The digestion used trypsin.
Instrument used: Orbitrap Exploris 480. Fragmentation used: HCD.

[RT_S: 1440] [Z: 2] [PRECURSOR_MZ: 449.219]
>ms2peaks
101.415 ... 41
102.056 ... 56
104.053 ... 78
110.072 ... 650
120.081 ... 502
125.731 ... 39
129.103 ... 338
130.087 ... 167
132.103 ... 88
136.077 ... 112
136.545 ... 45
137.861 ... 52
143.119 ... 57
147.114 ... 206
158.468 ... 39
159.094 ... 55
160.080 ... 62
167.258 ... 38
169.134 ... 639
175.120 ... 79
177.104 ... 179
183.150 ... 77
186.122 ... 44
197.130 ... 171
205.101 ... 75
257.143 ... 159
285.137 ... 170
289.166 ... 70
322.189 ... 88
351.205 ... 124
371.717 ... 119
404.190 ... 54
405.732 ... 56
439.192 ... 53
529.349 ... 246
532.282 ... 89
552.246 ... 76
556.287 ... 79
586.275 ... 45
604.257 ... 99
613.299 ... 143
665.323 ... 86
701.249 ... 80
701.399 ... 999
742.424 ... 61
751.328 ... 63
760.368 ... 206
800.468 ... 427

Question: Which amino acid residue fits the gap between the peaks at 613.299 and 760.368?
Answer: The two peaks differ by 147.069; this matches phenylalanine (F), residue mass 147.068.

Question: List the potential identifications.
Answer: HFFDGFK
Estimated confidence: confident
Runners-up: -

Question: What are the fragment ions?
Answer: 110.072 -> immonium H; 120.081 -> immonium F; 129.103 -> y1-H2O; 130.087 -> y1-NH3; 147.114 -> y1; 257.143 -> a2; 285.137 -> b2; 351.205 -> y3; 604.257 -> b5; 613.299 -> y5; 751.328 -> b6; 760.368 -> y6

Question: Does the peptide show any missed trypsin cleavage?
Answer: None.

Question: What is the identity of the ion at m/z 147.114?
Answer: The annotation at m/z 147.114 is y1, which stands for the last residue (K), charge 1+.

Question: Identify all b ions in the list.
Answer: b2, b5 and b6.